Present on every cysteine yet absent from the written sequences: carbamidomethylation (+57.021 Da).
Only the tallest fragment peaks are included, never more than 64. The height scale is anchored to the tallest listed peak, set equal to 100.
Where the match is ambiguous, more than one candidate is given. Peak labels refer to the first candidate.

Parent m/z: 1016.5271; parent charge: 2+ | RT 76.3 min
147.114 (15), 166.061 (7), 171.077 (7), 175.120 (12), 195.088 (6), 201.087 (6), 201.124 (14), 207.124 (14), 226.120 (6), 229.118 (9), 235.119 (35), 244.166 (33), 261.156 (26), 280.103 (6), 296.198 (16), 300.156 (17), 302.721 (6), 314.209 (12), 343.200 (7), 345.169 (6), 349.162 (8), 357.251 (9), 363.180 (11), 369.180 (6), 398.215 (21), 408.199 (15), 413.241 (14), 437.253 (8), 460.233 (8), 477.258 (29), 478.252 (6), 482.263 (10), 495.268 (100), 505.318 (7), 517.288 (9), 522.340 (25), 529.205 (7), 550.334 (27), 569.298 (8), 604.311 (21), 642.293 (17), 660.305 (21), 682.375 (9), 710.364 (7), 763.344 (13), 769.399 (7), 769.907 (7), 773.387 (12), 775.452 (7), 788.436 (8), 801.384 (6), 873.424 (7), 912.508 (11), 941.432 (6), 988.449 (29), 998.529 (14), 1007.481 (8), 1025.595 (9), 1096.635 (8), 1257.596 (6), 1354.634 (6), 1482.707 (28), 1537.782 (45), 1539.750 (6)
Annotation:
495.27	y5+
1537.78	b13+
1482.71	y13+
550.33	b5+
261.16	y3+
522.34	a5+
398.22	y4+
296.20	b3-H2O+
147.11	y1+
201.12	b2+
314.21	b3+
912.51	b8+
363.18	int HPQ
1025.60	b9+
349.16	int PHGG
1096.64	b10+
437.25	int SLVH
710.36	int PQHIAY
769.91	b13++ 13C
769.40	b13++
775.45	b7+
1257.60	y11+
801.38	y14-H2O++
Peptide: LSLVHPQHIAYYDPHGGK [near certain]
Modified residues: none
Precursor error: +3.4 ppm
Protein match: Glutamine synthetase (gln-3, Q9U307)
Stretches of unproven order: L1-S2, V4-H5, P6-Q7, Y11-D13

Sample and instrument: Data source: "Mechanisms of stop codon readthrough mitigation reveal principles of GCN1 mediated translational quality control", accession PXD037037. Species listed for the study: Caenorhabditis elegans and Homo sapiens. Worm lysates were used for GFP-Trap or UV-crosslinked biotinylated-probe mRNA pull-down. Bound proteins were digested on-bead with the iST kit (trypsin) and measured label-free on a Q Exactive HF. The digesting enzyme was trypsin. Mass spectrometer: Q Exactive HF. Fragmentation method: HCD.